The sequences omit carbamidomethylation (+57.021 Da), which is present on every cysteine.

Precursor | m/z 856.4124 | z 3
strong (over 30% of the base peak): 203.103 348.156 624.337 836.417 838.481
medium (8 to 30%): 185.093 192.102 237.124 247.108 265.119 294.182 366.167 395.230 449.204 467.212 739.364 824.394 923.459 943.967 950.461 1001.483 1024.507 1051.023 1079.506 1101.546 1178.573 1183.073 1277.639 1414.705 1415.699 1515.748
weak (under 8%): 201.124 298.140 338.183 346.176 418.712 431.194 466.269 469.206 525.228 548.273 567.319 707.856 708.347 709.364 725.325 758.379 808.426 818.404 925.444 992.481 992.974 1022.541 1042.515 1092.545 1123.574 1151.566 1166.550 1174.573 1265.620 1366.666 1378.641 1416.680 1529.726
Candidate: TTYTVDGNTVTHVVENPN(+0.98)GTATFK (confidence 99%)
Mods: deamidation on N18 | Chemical formula: C111H171N29O41 | Precursor error: -1.3 ppm | Explained intensity: 70% | Bond coverage: 18 of 23 | Protein match: Fatty acid binding protein (BmFABP2, Q2F5R6) | Location: 82-105 | Observed mass: 2566.215 Da | Order not shown by the fragments: G7-V10, F23-K24
Labelled peaks: 294.182 (y(2)) | 395.230 (y(3)) | 466.269 (y(4)) | 567.319 (y(5)) | 624.337 (y(6)) | 739.364 (y(7)) | 836.417 (y(8)) | 418.712 (y(8)²⁺) | 950.461 (y(9)) | 1079.506 (y(10)) | 1178.573 (y(11)) | 1277.639 (y(12)) | 1414.705 (y(13)) | 707.856 (y(13)²⁺) | 1515.748 (y(14)) | 758.379 (y(14)²⁺) | 943.967 (y(18)²⁺) | 1001.483 (y(19)²⁺) | 1051.023 (y(20)²⁺) | 1101.546 (y(21)²⁺) | 1183.073 (y(22)²⁺) | 203.103 (b(2)) | 366.167 (b(3)) | 467.212 (b(4)) | 818.404 (y(8)-H2O) | 992.481 (y(19)-H2O²⁺) | 992.974 (y(19)-NH3²⁺) | 1092.545 (y(21)-H2O²⁺) | 185.093 (b(2)-H2O) | 348.156 (b(3)-H2O) | 449.204 (b(4)-H2O) | 548.273 (b(5)-H2O) | 201.124 (TV internal) | 237.124 (TY-CO internal) | 247.108 (TY-H2O internal) | 265.119 (TY internal) | 338.183 (VTH internal) | 1415.699 (y(13) iso1)

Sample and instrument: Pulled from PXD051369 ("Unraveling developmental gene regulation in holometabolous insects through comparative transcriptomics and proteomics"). Species of origin: Bombyx mori. The sample: material: whole animal; time: pupa, day 3 post-pupation; stage: pupa. Digestion enzyme: trypsin. Which instrument and fragmentation? Orbitrap Exploris 480 and HCD.